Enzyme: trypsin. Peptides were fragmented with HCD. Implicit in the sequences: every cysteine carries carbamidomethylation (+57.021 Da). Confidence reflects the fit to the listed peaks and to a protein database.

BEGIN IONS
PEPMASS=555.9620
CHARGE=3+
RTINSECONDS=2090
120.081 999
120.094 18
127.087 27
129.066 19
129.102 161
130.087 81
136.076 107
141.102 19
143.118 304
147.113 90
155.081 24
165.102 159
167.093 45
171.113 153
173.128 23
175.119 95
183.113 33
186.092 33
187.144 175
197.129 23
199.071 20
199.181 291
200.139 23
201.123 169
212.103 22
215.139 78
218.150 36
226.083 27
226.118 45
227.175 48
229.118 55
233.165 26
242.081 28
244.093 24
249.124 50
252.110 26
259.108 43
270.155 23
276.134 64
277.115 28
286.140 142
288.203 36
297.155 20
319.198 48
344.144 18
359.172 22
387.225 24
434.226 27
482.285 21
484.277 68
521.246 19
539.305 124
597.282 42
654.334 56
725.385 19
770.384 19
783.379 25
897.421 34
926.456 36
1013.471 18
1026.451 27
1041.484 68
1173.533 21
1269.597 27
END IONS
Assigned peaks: 147.11 -> y1 +K, 218.15 -> y2 +A, 319.20 -> y3 +T, 434.23 -> y4 +D, 597.28 -> y5 +Y, 725.39 -> y6 +K, 926.46 -> y8 +SN, 1041.48 -> y9 +D, 521.25 -> y9++, 1269.60 -> y11 +DI, 227.18 -> b2 +II, 129.10 -> y1-H2O, 130.09 -> y1-NH3, 200.14 -> y2-H2O, 201.12 -> y2-NH3, 199.18 -> a2, 286.14 -> int. GID, 344.14 -> int. DID, 136.08 -> imm(Y)
Leading candidate: IIGIDIDSNKYDTAK
Estimated confidence: firm
Theoretical neutral mass: 1664.8621 Da
Precursor mass error: +1.2 ppm
Backbone bonds with an ion: 10 of 14
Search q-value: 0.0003
Precursor neutral mass: 1664.864 Da